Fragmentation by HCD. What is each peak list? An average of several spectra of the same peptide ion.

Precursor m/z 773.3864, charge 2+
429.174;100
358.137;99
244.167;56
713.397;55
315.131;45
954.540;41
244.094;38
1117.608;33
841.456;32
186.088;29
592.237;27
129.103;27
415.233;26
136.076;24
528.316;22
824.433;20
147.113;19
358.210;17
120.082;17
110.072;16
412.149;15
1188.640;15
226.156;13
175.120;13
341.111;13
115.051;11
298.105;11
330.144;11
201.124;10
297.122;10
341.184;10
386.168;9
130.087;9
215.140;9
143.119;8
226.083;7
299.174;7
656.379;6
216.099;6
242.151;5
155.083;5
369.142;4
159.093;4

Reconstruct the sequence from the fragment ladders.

Precursor m/z = 773.3864, charge = 2+, neutral mass = 1544.758 Da.

y ladder, starting at 19.018 for water plus a proton, read from the C-terminus:
y1 147.113: +128.095 = K
y2 244.167: +97.054 = P
y3 358.210: +114.043 = N
y4 415.233: +57.023 = G
y5 528.316: +113.083 = L/I
y6 656.379: +128.063 = Q
y7 713.397: +57.018 = G
y8 841.456: +128.059 = Q
y9 954.540: +113.084 = L/I
y10 1117.608: +163.068 = Y
y11 1188.640: +71.032 = A
Final y -> MH+: 357.13 = a stretch that the mass alone does not identify

The b-ion series, read from the N-terminus, with a start of 1.007 (one proton):
b 115.051: +114.044 = a mass that would fit N, or G + G
b 358.137: +243.086 = a gap (could be D + Q, or E + N, or G + W, in either order)
b 429.174: +71.037 = A
b 592.237: +163.063 = Y

Reading, N- to C-terminus: [114.044][243.086]AYLQGQLGNPK (unresolved stretches are given as masses). Read L as L or I.

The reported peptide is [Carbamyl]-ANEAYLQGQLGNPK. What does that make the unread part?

[Carbamyl]-A accounts for the 114.044 gap (calc. 114.043).
NE accounts for the 243.086 gap (calc. 243.086).
Whole peptide: calculated 1544.758 Da, measured 1544.758.

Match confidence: 0.95
Peak identities: [(115.051, "b1"), (129.103, "y1-H2O"), (130.087, "y1-NH3"), (136.076, "immonium Y"), (147.113, "y1"), (186.088, "internal-QG"), (216.099, "internal-NE-CO"), (226.083, "internal-NE-H2O"), (226.156, "y2-H2O"), (242.151, "internal-LQ"), (244.094, "internal-NE"), (244.167, "y2"), (297.122, "internal-NEA-H2O"), (299.174, "internal-LQG"), (315.131, "internal-NEA"), (330.144, "a3"), (341.111, "b3-NH3"), (341.184, "y3-NH3"), (358.137, "b3"), (358.210, "y3"), (412.149, "b4-NH3"), (415.233, "y4"), (429.174, "b4"), (528.316, "y5"), (592.237, "b5"), (656.379, "y6"), (713.397, "y7"), (824.433, "y8-NH3"), (841.456, "y8"), (954.540, "y9"), (1117.608, "y10"), (1188.640, "y11")]